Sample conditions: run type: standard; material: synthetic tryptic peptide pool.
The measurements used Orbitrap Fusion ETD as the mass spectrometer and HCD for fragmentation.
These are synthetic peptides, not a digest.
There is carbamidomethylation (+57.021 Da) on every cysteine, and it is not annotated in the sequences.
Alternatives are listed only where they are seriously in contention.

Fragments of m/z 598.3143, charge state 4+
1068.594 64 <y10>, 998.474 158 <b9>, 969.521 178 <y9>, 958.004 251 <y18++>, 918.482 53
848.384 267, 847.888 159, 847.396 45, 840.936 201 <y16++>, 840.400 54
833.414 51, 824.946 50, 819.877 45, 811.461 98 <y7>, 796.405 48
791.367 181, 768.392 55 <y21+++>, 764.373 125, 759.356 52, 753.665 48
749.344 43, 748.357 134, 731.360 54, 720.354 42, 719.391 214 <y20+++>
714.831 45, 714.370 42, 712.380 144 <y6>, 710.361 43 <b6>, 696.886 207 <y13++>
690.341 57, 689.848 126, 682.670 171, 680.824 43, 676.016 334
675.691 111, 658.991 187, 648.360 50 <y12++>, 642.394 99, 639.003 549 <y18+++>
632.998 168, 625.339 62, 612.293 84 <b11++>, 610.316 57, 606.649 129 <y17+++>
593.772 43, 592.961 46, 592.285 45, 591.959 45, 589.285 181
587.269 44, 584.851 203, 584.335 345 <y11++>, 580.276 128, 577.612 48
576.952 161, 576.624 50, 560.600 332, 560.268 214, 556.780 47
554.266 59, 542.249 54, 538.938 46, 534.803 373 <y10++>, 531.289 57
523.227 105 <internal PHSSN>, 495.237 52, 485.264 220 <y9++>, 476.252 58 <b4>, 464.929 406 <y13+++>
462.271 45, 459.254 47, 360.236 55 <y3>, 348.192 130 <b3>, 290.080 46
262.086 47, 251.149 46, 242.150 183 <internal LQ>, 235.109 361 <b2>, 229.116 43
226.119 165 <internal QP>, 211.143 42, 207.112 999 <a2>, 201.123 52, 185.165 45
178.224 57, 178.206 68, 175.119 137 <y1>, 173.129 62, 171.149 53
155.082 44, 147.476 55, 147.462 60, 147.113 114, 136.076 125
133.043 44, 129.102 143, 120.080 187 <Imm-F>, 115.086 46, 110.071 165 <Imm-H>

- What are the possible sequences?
  SFLQPHSSNPQVVSAVSHQGKR (0.99)

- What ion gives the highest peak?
  Identity of m/z 207.112: a2 - the first 2 residues (SF), charge 1+, minus CO.